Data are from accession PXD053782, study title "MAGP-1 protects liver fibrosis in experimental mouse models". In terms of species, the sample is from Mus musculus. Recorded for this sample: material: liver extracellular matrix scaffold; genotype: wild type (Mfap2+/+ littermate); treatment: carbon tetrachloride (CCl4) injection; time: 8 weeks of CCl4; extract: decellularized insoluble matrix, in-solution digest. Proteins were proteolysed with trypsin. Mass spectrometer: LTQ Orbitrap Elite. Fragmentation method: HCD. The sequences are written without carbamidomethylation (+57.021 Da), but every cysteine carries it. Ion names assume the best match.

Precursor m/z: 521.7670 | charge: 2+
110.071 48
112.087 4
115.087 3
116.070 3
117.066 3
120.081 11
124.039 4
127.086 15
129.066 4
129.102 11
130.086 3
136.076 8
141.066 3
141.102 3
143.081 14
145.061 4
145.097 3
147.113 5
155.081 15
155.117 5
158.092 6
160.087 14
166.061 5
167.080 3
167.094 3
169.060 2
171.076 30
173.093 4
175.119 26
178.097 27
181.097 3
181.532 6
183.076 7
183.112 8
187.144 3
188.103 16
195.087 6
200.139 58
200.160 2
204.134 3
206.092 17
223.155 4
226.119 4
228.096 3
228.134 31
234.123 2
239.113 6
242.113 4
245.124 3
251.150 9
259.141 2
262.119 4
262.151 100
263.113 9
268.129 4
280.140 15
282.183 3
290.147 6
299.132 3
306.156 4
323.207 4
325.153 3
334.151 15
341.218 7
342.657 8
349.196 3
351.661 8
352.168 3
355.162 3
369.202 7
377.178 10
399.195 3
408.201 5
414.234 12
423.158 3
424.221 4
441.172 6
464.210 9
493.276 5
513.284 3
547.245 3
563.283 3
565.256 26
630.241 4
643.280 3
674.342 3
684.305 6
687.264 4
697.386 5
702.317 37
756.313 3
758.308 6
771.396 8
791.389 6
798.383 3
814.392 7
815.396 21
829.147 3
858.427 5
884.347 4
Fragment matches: 110.071 = imm(H) | 112.087 = imm(R-NH3) | 158.092 = y1-NH3 | 175.119 = y1 | 200.139 = a2 | 223.155 = IH-CO internal | 228.134 = b2 | 239.113 = HT internal | 245.124 = y2-NH3 | 251.150 = IH internal | 262.151 = y2 | 323.207 = b3-H2O | 341.218 = b3 | 342.657 = y6-H2O(2+) | 351.661 = y6(2+) | 377.178 = y3 | 399.195 = y7-H2O(2+) | 408.201 = y7(2+) | 441.172 = HTSN(deam) internal | 464.210 = y4 | 547.245 = y5-H2O | 565.256 = y5 | 684.305 = y6-H2O | 702.317 = y6 | 815.396 = y7
Putative peptide: NLIHTSN(deam)SR, firm
Mods: deamidation on N7; Error: -0.8 ppm; Backbone bonds with an ion: 7 of 8; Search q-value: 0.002; Protein: Basement membrane-specific heparan sulfate proteoglycan core protein (Hspg2, Q05793); Species: Mus musculus; Precursor neutral mass: 1041.519 Da; Order not shown by the fragments: N1-L2